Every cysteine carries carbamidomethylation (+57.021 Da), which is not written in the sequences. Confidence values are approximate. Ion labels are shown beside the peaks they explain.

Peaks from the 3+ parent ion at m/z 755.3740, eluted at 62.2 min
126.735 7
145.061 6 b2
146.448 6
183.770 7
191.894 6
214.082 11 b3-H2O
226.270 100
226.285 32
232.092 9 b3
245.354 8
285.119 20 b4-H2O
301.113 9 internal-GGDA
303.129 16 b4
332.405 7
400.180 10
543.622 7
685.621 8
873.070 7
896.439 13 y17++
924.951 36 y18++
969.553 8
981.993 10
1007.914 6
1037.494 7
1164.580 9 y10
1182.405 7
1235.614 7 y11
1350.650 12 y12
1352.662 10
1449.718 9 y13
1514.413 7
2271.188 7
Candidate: SGSAIGGDAVVDAKEECGTITVK
Estimated probability: 90%
Next best: none found
Molecular formula: C93H158N26O37S; Matched intensity: 37%; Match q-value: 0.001; Species: Chlamydomonas reinhardtii; Observed mass: 2263.100 Da; Stretches of unproven order: S1-G2, G7-V10, K14-K23

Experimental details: The study's record names Synechocystis sp. PCC 6803 and Chlamydomonas reinhardtii. Conditions of this sample: extract: co-immunoprecipitation eluate, in-gel trypsin digest. Digestion was done with trypsin. Ion dissociation was performed by HCD.